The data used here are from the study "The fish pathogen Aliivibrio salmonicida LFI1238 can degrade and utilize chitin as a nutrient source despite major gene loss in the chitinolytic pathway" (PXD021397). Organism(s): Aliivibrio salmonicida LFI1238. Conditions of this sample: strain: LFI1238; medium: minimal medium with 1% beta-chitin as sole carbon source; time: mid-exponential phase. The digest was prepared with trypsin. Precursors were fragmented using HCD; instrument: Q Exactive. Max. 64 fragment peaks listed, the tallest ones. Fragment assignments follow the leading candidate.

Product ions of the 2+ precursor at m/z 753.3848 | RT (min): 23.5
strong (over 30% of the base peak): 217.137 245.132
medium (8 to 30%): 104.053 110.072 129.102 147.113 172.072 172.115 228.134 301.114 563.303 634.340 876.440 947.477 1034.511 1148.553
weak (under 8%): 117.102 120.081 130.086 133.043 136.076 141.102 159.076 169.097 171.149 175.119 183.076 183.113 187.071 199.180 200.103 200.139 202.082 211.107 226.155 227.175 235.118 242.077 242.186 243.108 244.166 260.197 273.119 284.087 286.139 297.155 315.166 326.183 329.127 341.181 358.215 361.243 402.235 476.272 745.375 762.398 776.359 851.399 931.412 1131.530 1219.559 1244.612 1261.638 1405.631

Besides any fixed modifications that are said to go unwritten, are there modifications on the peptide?
Modifications to report: none.

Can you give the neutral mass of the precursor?
The value is 1504.755 Da, the product of (m/z − 1.00728) and 2.

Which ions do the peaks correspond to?
147.113 [y1]; 260.197 [y2]; 361.243 [y3]; 476.272 [y4]; 563.303 [y5]; 634.340 [y6]; 762.398 [y7]; 876.440 [y8]; 947.477 [y9]; 1034.511 [y10]; 1148.553 [y11]; 1261.638 [y12]; 245.132 [b2]; 358.215 [b3]; 129.102 [y1-H2O]; 130.086 [y1-NH3]; 242.186 [y2-H2O]; 745.375 [y7-NH3]; 1131.530 [y11-NH3]; 1244.612 [y12-NH3]; 217.137 [a2]; 159.076 [int(SA)]; 199.180 [int(II-CO)]; 200.103 [int(QA)]; 200.139 [int(IN-CO)]; 202.082 [int(NS)]; 227.175 [int(II)]; 228.134 [int(IN)]; 243.108 [int(NQ)]; 273.119 [int(NSA)]; 297.155 [int(INS-H2O)]; 315.166 [int(INS)]; 104.053 [imm. M]

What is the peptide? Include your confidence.
MIINSANQASDTLK 0.99